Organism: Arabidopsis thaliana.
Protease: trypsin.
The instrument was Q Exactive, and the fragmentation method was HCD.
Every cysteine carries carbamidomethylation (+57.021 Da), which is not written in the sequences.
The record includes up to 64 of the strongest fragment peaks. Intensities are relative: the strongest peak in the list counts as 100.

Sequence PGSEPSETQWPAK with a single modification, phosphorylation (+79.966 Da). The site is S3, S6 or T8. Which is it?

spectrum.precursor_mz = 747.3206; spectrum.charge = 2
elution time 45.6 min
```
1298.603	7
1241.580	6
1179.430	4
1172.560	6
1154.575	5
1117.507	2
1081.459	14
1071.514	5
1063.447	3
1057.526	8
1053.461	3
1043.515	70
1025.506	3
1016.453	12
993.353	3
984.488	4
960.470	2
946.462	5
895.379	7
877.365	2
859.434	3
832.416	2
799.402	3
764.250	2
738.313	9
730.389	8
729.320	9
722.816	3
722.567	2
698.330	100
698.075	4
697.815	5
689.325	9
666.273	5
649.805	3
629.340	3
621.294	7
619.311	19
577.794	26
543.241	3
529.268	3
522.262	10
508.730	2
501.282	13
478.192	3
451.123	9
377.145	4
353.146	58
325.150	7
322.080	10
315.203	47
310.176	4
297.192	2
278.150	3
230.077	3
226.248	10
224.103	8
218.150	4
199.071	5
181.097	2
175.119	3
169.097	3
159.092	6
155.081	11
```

Site = S3; peptide = PGS(ph)EPSETQWPAK. When tested against b_3 at 322.080, y_9(2+) at 522.262 and y_9 at 1043.515, the placement at S3 holds and the placement at S6 does not. When tested against b_3 at 322.080, y_9(2+) at 522.262 and y_9 at 1043.515, the placement at S3 holds and the placement at T8 does not.

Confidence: 99%
Fragment annotation: 218.150 is y_2 | 315.203 is y_3 | 501.282 is y_4 | 629.340 is y_5 | 730.389 is y_6 | 859.434 is y_7 | 946.462 is y_8 | 1043.515 is y_9 | 522.262 is y_9(2+) | 1172.560 is y_10 | 155.081 is b_2 | 322.080 is b_3 | 451.123 is b_4 | 764.250 is b_7 | 993.353 is b_9 | 1179.430 is b_10 | 297.192 is y_3-H2O | 1025.506 is y_9-H2O | 1241.580 is y_11-H3PO4 | 621.294 is y_11-H3PO4(2+) | 1298.603 is y_12-H3PO4 | 649.805 is y_12-H3PO4(2+) | 224.103 is b_3-H3PO4 | 353.146 is b_4-H3PO4 | 666.273 is b_7-H3PO4 | 895.379 is b_9-H3PO4 | 1081.459 is b_10-H3PO4 | 698.330 is p-H3PO4(2+) | 738.313 is p-H2O(2+) | 169.097 is int PA | 543.241 is int PSETQ | 729.320 is int PSETQW | 159.092 is immonium W